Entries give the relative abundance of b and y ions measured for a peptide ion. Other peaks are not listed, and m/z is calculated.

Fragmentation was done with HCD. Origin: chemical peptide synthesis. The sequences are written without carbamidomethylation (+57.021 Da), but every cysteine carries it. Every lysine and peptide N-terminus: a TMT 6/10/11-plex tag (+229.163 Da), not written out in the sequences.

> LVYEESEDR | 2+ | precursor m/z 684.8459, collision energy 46
- 175.12 ... 100% (y1)
- 290.15 ... 36% (y2)
- 343.25 ... 71% (b1)
- 419.19 ... 3% (y3)
- 442.32 ... 49% (b2)
- 506.22 ... 18% (y4)
- 605.39 ... 23% (b3)
- 635.26 ... 9% (y5)
- 734.43 ... 18% (b4)
- 764.31 ... 3% (y6)
- 863.47 ... 6% (b5)
- 927.37 ... 5% (y7)
- 950.50 ... 1% (b6)
- 1026.44 ... 4% (y8)

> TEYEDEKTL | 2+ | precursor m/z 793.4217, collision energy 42
- 331.22 ... 48% (b1)
- 460.26 ... 100% (b2)
- 590.41 ... 33% (y3)
- 623.32 ... 28% (b3)
- 719.45 ... 45% (y4)
- 752.37 ... 20% (b4)
- 834.48 ... 29% (y5)
- 867.39 ... 95% (b5)
- 963.52 ... 12% (y6)
- 996.44 ... 22% (b6)

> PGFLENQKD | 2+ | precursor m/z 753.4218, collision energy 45
- 134.04 ... 2% (y1)
- 327.22 ... 4% (b1)
- 384.24 ... 76% (b2)
- 491.30 ... 35% (y2)
- 531.31 ... 100% (b3)
- 619.36 ... 16% (y3)
- 644.40 ... 41% (b4)
- 733.40 ... 27% (y4)
- 773.44 ... 32% (b5)
- 862.45 ... 15% (y5)
- 887.48 ... 21% (b6)
- 975.53 ... 6% (y6)
- 1015.54 ... 9% (b7)
- 1179.62 ... 4% (y8)

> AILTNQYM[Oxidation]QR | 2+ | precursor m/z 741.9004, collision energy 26
- 175.12 ... 41% (y1)
- 301.21 ... 93% (b1)
- 303.18 ... 13% (y2)
- 414.29 ... 100% (b2)
- 450.21 ... 6% (y3)
- 527.38 ... 69% (b3)
- 613.28 ... 5% (y4)
- 628.42 ... 35% (b4)
- 855.38 ... 14% (y6)
- 870.52 ... 39% (b6)
- 956.43 ... 37% (y7)
- 1033.59 ... 31% (b7)
- 1069.51 ... 45% (y8)
- 1180.62 ... 14% (b8)
- 1182.59 ... 37% (y9)
- 1308.68 ... 10% (b9)

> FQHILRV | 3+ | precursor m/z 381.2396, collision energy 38
- 274.19 ... 12% (y2)
- 319.21 ... 13% (y5++)
- 321.68 ... 10% (b3++)
- 377.24 ... 100% (b1)
- 387.27 ... 73% (y3)
- 500.36 ... 95% (y4)
- 505.30 ... 80% (b2)
- 637.41 ... 23% (y5)
- 642.36 ... 10% (b3)
- 755.44 ... 3% (b4)
- 765.47 ... 3% (y6)

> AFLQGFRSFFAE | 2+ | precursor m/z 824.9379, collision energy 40
- 148.06 ... 16% (y1)
- 219.10 ... 11% (y2)
- 301.21 ... 100% (b1)
- 448.28 ... 85% (b2)
- 525.31 ... 24% (b7++)
- 561.36 ... 51% (b3)
- 568.82 ... 10% (b8++)
- 642.36 ... 7% (b9++)
- 689.42 ... 51% (b4)
- 715.89 ... 25% (b10++)
- 746.44 ... 45% (b5)
- 893.51 ... 24% (b6)
- 903.44 ... 10% (y7)
- 960.46 ... 21% (y8)
- 1088.52 ... 17% (y9)
- 1201.60 ... 23% (y10)
- 1348.67 ... 20% (y11)